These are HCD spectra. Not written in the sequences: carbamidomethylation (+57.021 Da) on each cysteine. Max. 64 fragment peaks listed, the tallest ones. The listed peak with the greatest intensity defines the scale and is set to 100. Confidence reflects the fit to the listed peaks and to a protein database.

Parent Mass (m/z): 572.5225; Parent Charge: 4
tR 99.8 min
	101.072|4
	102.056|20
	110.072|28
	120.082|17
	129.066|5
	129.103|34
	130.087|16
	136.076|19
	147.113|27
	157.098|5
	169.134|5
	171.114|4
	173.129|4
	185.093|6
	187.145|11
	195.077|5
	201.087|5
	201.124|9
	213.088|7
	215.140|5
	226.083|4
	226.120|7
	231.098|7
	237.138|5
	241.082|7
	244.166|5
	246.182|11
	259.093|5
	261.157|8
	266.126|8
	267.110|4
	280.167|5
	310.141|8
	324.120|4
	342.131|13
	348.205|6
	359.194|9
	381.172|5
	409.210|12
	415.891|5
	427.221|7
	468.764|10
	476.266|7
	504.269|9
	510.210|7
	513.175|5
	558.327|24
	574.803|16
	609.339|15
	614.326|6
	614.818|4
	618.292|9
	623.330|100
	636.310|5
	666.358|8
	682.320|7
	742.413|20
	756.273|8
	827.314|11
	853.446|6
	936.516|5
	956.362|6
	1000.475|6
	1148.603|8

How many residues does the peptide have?
It has 20 residues.

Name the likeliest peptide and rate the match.
GWHEMDAENPLHQPSPSLNK
Reliability: 0.99
Not ruled out: none found

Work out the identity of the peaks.
147.11  y1
261.16  y2
558.33  y5
742.41  y7
504.27  y9(2+)
609.34  y11(2+)
666.36  y12(2+)
636.31  y17(3+)
381.17  b3
510.21  b4
756.27  b6
827.31  b7
956.36  b8
129.10  y1-H2O
130.09  y1-NH3
853.45  y8-NH3
348.21  internal PLH
476.27  internal PLHQ
513.18  internal HEMD
101.07  imm. Q
102.06  imm. E
110.07  imm. H

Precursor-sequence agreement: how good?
+5.3 ppm, based on a calculated m/z of 572.5195.